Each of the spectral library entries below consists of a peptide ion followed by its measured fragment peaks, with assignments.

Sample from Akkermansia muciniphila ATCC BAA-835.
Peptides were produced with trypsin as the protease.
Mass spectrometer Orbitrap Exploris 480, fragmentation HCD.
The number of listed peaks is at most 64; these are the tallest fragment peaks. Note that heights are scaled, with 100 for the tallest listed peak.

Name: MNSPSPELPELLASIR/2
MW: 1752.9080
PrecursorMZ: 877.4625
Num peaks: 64
104.053 9 imm. M
110.071 4
120.081 4
129.102 9
136.076 3
143.118 3
157.097 5 internal-SP-CO
171.113 4
175.119 6 y1
185.093 10 internal-SP
199.108 3 internal-PE-CO
202.083 3 internal-NS
227.103 12 internal-PE
229.065 3 b2-NH3
246.091 17 b2
254.115 5 internal-SPS-H2O
272.125 5 internal-SPS
296.124 2 internal-SPE-H2O
300.155 5
314.136 3 internal-SPE
327.130 3
333.123 15 b3
340.187 14 internal-PEL
375.236 6 y3
399.225 2
411.188 8 internal-PSPE
427.219 3 internal-SPEL
446.272 8 y4
496.276 3
499.199 3 b5-H2O
500.185 3 b5-NH3
506.327 4
517.207 5 b5
524.271 7 internal-PSPEL
559.357 6 y5
611.302 4
619.361 37 y11++
653.870 3 y12-H2O++
662.873 5 y12++
672.441 5 y6
702.392 2 y13-H2O++
711.404 16 y13++
728.406 3
745.914 8 y14-H2O++
754.919 11 y14++
801.475 3 y7
839.355 5 b8-NH3
856.383 4 b8
863.457 2
868.462 4 prec-H2O++
898.537 100 y8
999.558 7
1001.540 4
1011.622 21 y9
1108.117 5
1140.667 7 y10
1141.651 3
1164.653 3
1226.689 3
1237.715 64 y11
1324.744 18 y12
1355.733 3
1421.802 27 y13
1508.820 5 y14
ID confidence: 99%

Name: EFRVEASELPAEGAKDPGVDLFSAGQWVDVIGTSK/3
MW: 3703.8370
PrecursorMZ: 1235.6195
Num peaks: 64
129.102 22 y1-H2O
137.334 14
137.357 7
137.372 16
137.409 8
234.146 13 y2
369.177 8 internal-DPGV
392.215 34 y4
505.299 21 y5
604.366 20 y6
661.328 7 b5
669.320 8
719.395 17 y7
818.463 8 y8
819.441 7
856.419 8 b16-H2O++
856.924 10 b16-NH3++
865.425 85 b16++
865.925 100 b16++ iso1
948.445 21 b8
988.510 21 y19++
989.010 33 y19++ iso1
992.000 11 b19++
992.988 10
1004.535 13 y9
1049.515 21 b20++
1050.011 31 b20++ iso1
1061.524 64 b9
1063.509 9
1106.068 10 b21++
1106.556 16
1174.606 13
1179.597 8 b22++
1180.087 17
1189.622 17 y11
1192.939 13
1214.599 7 b23-NH3++
1223.591 9
1223.949 7
1229.626 7 b11
1229.950 50 prec-NH3+++
1237.751 11
1260.646 10 y12
1261.672 7
1322.675 7 y26++
1323.170 17 y26++ iso1
1323.653 14
1347.706 16 y13
1348.692 13
1351.670 13
1358.659 15 b12
1415.692 7 b13
1486.728 10 b14
1487.716 12
1494.252 8
1495.713 9
1551.750 21
1601.293 8
1607.841 8 y15
1657.832 10
1729.850 9 b16
1730.836 12
1976.020 9 y19
1977.009 14 y19 iso1
ID confidence: 99%